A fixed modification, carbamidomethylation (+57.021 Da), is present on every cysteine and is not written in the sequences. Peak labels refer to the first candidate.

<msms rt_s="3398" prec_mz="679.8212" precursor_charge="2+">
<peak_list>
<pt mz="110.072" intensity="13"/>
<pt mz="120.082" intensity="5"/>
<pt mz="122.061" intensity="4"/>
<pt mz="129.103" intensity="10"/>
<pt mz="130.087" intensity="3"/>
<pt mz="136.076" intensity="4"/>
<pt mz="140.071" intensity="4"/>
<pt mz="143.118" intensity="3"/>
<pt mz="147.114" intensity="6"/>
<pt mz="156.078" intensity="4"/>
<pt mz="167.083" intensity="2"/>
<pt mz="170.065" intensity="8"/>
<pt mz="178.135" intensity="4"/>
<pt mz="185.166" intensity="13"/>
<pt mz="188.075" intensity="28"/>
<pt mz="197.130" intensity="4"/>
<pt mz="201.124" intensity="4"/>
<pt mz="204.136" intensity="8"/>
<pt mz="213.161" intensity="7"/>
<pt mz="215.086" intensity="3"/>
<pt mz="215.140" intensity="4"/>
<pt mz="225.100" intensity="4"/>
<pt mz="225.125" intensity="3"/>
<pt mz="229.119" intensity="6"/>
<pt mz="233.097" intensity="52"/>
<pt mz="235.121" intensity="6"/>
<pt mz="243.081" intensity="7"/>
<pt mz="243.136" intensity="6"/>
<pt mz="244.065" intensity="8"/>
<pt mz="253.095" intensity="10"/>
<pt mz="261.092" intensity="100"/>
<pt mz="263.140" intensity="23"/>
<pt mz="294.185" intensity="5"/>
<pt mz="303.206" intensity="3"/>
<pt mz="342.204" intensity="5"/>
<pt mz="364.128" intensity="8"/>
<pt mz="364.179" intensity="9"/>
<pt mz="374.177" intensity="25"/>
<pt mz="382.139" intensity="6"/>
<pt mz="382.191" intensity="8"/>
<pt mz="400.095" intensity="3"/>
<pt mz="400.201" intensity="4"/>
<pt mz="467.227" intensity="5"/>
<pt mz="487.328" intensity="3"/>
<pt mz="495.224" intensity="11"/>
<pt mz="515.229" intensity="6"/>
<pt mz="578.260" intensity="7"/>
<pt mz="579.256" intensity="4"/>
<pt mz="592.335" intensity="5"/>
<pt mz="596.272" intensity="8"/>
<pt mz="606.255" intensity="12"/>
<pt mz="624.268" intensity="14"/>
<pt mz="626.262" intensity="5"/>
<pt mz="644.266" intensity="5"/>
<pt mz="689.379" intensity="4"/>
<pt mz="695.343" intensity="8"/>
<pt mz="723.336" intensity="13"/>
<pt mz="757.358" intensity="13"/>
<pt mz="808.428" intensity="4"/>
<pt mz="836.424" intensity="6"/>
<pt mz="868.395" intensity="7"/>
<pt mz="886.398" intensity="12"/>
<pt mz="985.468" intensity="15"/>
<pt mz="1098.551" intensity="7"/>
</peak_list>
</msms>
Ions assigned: {"263.140": "y2", "400.201": "y3", "515.229": "y4", "644.266": "y5", "757.358": "y6", "886.398": "y7", "985.468": "y8", "1098.551": "y9", "261.092": "b2", "374.177": "b3", "382.191": "y3-18", "626.262": "y5-18", "868.395": "y7-18", "243.081": "b2-18", "233.097": "a2", "185.166": "int(IV-28)", "201.124": "int(VE-28)", "213.161": "int(IV)", "215.140": "int(EI-28)", "225.100": "int(DH-28)", "225.125": "int(EI-18)", "229.119": "int(VE)", "235.121": "int(HP)", "243.136": "int(EI)", "253.095": "int(DH)", "342.204": "int(EIV)", "364.128": "int(EDH-18)", "382.139": "int(EDH)", "495.224": "int(LEDH)", "110.072": "H immonium", "120.082": "F immonium"}
Rank 1: MEIVELEDHPF
How sure: secure
Next best: none
PTMs: none
Bond coverage: 8 of 10
Protein match: CTP synthase 1 (CTPS1, P17812)
Location: 509-519

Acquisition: Taxon: Homo sapiens. Fragmentation type: HCD.